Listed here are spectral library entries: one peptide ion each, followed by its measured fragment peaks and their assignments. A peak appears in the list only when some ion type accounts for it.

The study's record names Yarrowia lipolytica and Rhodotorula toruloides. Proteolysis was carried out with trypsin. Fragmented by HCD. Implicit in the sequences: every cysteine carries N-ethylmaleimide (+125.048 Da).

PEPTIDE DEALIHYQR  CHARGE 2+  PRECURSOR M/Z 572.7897
110.071 54 H immonium
175.118 97 y1
217.081 185 a2
245.076 500 b2
302.153 166 y4(2+)
303.177 98 y2
316.113 831 b3
358.695 139 y5(2+)
401.202 48 a4
415.237 150 y6(2+)
429.197 334 b4
450.756 330 y7(2+)
466.240 284 y3
506.271 68 y8-H2O(2+)
515.276 124 y8(2+)
542.281 60 b5
563.786 45 precursor-H2O(2+)
564.279 79 precursor-NH3(2+)
586.273 31 y4-NH3
603.299 999 y4
679.340 73 b6
699.354 26 y5-NH3
716.383 760 y5
829.466 309 y6
842.402 36 b7
900.502 254 y7
970.462 40 b8
Confidence: 99%

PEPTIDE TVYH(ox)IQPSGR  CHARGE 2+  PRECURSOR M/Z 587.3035
110.070 39 H immonium
136.075 101 Y immonium
173.127 662 a2
175.118 24 y1
201.122 233 b2
232.139 25 y2
317.123 54 YH(ox) internal
319.170 37 y3
364.184 17 b3
399.198 37 y4-NH3
416.224 605 y4
478.239 46 y8-H2O(2+)
487.244 37 y8(2+)
517.240 105 b4
526.273 17 y5-H2O
527.255 25 y5-NH3
536.781 56 y9(2+)
544.283 110 y5
558.267 65 YH(ox)IQ internal
578.294 59 precursor-H2O(2+)
602.331 18 a5
630.322 60 b5
657.365 125 y6
740.372 36 b6-H2O
758.382 71 b6
793.394 145 y7-NH3
810.421 186 y7
956.460 30 y8-NH3
973.483 999 y8
1072.549 28 y9
Confidence: 90%

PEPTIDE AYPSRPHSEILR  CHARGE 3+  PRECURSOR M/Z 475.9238
110.071 32 H immonium
136.075 158 Y immonium
175.119 21 y1
207.113 219 a2
235.109 26 b2
341.194 14 PSR internal
397.891 327 y10(3+)
401.287 14 y3
452.245 27 y11(3+)
547.806 67 y9(2+)
587.328 37 y10-H2O(2+)
587.820 41 y10-NH3(2+)
596.333 999 y10(2+)
617.362 14 y5
677.864 19 y11(2+)
851.469 36 y7
Confidence: 99%

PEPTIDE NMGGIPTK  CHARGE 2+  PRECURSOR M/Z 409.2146
129.101 86 y1-H2O
130.085 61 y1-NH3
147.112 146 y1
171.112 41 GI internal
199.107 77 PT internal
218.094 372 a2
229.063 59 b2-NH3
246.089 126 b2
248.159 95 y2
327.201 95 y3-H2O
345.212 999 y3
352.193 28 y7(2+)
458.296 30 y4
515.317 118 y5
572.339 996 y6
703.380 84 y7
Confidence: 99%